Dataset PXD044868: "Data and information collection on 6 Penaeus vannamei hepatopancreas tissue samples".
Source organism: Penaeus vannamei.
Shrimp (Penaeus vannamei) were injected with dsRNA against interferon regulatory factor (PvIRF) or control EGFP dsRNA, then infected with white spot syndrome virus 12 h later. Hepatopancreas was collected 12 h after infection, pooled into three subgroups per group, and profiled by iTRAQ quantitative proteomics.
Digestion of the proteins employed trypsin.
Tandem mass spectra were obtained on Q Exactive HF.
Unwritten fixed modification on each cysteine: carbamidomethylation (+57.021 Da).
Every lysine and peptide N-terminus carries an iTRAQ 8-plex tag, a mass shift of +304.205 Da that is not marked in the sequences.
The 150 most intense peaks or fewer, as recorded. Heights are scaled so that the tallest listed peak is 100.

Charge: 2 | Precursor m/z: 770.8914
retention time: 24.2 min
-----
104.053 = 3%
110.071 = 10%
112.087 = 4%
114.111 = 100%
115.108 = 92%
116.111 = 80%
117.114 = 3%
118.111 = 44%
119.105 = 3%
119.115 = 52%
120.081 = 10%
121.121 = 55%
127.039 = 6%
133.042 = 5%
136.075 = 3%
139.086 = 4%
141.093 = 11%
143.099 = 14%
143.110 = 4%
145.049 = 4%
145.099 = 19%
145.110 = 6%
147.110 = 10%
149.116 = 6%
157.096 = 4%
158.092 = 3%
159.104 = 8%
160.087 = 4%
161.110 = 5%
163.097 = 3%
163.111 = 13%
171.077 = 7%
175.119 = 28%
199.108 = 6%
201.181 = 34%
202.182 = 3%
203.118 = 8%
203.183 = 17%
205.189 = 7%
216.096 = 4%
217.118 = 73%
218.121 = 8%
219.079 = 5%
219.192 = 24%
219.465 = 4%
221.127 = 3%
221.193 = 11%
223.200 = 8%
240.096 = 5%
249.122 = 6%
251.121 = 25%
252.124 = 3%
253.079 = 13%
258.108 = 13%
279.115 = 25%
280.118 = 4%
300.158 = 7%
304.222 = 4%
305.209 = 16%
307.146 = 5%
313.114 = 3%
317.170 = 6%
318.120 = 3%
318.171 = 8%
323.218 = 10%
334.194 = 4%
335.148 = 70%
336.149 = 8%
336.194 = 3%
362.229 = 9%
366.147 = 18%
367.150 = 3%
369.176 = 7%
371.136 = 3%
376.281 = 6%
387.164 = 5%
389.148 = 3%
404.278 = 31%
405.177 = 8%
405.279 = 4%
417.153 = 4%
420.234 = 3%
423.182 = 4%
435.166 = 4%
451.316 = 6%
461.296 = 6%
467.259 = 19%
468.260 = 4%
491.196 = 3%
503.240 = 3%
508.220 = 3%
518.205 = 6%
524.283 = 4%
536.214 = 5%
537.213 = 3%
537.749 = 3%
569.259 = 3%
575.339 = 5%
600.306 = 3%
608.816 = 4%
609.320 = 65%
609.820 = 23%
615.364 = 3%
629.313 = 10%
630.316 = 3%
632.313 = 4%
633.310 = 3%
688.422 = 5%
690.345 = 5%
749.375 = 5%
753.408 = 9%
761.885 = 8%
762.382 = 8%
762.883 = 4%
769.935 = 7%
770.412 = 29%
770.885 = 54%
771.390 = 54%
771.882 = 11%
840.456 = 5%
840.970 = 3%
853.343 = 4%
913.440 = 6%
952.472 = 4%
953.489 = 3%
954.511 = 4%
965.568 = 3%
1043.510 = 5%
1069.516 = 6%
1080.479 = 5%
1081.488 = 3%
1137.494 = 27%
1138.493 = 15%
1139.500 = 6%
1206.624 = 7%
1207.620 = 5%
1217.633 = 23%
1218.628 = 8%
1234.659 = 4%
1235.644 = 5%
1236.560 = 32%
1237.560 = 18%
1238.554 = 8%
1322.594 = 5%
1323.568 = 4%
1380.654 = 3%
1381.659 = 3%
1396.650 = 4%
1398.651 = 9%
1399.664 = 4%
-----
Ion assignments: 175.119 is y1, 335.148 is y2, 853.343 is y8, 1080.479 is y11, 1137.494 is y12, 569.259 is y12²⁺, 404.278 is b1, 461.296 is b2, 575.339 is b4, 688.422 is b5, 1206.624 is b11, 158.092 is y1-NH3, 318.120 is y2-NH3, 376.281 is a1, 761.885 is precursor-H2O²⁺, 770.885 is precursor²⁺, 216.096 is internal GTG, 112.087 is immonium R-NH3, 133.042 is immonium C(cam), 305.209 is cleaved tag, 114.111 is reporter ion, 115.108 is reporter ion, 116.111 is reporter ion, 117.114 is reporter ion, 118.111 is reporter ion, 119.105 is reporter ion, 119.115 is reporter ion, 121.121 is reporter ion, 336.149 is y2 isotope, 405.279 is b1 isotope, 762.382 is precursor-H2O²⁺ isotope, 762.883 is precursor-H2O²⁺ 2nd isotope, 771.390 is precursor²⁺ isotope, 1081.488 is y11 isotope, 1138.493 is y12 isotope, 1139.500 is y12 2nd isotope, 1207.620 is b11 isotope
Assignment: VGGGLGTGTSDCR (very high)
Modifications: only the fixed ones | Formula: C54[13C]7H105N20[15N]O23S | Theoretical neutral mass: 1539.7618 Da | Precursor error: +4.2 ppm | Backbone bonds with an ion: 6 of 12 | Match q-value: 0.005 | Measured neutral mass: 1539.768 Da